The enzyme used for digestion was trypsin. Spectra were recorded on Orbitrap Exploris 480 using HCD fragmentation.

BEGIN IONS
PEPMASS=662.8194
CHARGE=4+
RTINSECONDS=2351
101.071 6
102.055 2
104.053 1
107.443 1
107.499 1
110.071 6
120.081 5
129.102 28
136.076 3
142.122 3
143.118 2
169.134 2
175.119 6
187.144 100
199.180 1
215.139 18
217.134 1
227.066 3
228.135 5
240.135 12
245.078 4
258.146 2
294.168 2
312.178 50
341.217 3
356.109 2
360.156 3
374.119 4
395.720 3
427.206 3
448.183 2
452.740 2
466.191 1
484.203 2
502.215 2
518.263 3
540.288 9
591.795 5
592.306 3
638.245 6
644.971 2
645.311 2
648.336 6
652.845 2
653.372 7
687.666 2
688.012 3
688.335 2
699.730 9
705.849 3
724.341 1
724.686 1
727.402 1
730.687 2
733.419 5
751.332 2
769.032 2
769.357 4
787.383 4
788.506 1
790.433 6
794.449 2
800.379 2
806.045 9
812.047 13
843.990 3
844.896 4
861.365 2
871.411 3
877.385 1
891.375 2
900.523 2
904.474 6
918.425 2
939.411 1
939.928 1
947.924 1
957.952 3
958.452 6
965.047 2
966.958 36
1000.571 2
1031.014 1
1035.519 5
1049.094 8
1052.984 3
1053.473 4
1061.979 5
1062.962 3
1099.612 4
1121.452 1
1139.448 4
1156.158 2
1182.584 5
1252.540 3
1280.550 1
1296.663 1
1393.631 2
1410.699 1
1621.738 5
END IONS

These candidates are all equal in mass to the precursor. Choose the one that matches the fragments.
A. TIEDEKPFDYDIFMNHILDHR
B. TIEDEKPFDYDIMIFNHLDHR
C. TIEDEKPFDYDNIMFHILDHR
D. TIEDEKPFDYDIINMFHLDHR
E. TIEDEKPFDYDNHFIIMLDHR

TIEDEKPFDYDIFMNHILDHR, listed as A. A count of matched b and y ions gives 27 for A, 20 for B, 21 for C, 20 for D and 18 for E.

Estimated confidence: 0.99
Fragment annotation:
a2	187.144
y2	312.178
y15++	966.958
b2	215.139
y19+++	812.047
internal EK-H2O	240.135
y4	540.288
y5	653.372
y1	175.119
internal PFDYD	638.245
y7	904.474
y10++	648.336
y15-NH3++	958.452
imm. H	110.071
y6	790.433
y9++	591.795
y8	1035.519
y9	1182.584
imm. F	120.081
y12++	787.383
internal ED	245.078
internal EDE	374.119
y13++	844.896
y3	427.206
internal PFD	360.156
y11++	705.849
imm. Y	136.076
y8++	518.263
y15-H2O++	957.952
internal ED-H2O	227.066
y6++	395.720
y16+++	687.666
y15+++ isotope	645.311
y14++	918.425
imm. E	102.055
y18+++	769.032
y2-H2O	294.168
y17+++	730.687
internal EDE-H2O	356.109
y15+++	644.971
y7++	452.740
internal PFDYDI	751.332
internal EDEK	502.215
internal EK	258.146
y11	1410.699
y16++	1031.014
imm. M	104.053